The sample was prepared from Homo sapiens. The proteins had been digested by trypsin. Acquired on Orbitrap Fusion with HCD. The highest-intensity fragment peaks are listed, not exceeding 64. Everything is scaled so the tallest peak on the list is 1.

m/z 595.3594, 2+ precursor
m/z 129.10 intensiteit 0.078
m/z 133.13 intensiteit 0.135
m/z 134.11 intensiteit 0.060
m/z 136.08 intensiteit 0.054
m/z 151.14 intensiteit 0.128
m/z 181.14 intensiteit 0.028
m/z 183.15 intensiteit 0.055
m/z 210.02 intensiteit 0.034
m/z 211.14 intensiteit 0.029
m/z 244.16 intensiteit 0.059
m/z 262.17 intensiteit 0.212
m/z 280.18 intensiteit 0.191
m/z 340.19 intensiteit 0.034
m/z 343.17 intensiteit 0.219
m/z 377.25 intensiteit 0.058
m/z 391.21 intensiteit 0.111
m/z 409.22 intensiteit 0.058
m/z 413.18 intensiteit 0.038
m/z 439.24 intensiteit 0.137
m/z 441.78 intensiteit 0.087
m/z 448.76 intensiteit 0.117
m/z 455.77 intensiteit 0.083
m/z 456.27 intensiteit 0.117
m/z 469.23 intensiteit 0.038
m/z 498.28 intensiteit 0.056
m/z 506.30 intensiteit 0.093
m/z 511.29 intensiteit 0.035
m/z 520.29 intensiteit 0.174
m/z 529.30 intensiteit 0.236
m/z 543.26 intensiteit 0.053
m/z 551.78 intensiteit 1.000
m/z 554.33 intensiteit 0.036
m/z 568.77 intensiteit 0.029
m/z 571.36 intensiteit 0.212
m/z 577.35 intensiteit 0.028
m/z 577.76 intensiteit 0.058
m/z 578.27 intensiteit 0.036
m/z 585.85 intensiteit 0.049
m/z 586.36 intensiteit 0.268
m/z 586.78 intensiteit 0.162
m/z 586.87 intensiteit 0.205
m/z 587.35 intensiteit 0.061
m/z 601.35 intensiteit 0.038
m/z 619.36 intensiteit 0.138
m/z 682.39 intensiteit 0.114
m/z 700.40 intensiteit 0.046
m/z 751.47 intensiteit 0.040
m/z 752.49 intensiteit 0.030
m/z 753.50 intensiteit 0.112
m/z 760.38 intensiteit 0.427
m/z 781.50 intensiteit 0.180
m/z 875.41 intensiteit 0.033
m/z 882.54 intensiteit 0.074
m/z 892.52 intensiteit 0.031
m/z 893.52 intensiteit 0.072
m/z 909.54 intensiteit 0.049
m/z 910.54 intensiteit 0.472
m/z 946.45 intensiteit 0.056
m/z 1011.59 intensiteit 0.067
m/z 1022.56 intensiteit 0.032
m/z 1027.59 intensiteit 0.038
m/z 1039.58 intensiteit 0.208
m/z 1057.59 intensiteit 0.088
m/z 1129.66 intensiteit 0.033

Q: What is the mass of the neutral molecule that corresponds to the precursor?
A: Evaluating 2 × (m/z − 1.00728) gives 1188.704 Da.

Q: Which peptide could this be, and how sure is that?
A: {"R[Label:13C(6)]FEK[Label:2H(4)]PLEEK[Label:2H(4)]": "confident"}

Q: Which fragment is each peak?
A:
mz,ion
133.13,y1-H2O
134.11,y1-NH3
151.14,y1
183.15,internal PL-CO
211.14,internal PL
262.17,y2-H2O
280.18,y2
340.19,internal PLE
391.21,y3-H2O
409.22,y3
439.24,b3
455.77,b7(2+)
469.23,internal PLEE
511.29,b8-H2O(2+)
520.29,b8(2+)
554.33,b4-NH3
571.36,b4
586.36,prec-H2O(2+)
601.35,y5-H2O
619.36,y5
751.47,y6
753.50,a6
781.50,b6
882.54,a7
892.52,b7-H2O
893.52,b7-NH3
910.54,b7
1011.59,a8
1022.56,b8-NH3
1027.59,y8
1039.58,b8

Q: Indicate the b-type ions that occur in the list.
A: b3, b4, b6, b7 and b8.

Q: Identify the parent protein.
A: SERPINE1 mRNA-binding protein 1 (SERBP1, Q8NC51), residues 137 to 145.

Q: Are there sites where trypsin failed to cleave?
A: No.

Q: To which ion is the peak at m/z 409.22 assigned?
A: You are looking at y3 at m/z 409.22, which corresponds to the last 3 residues (EEK), charge 1+.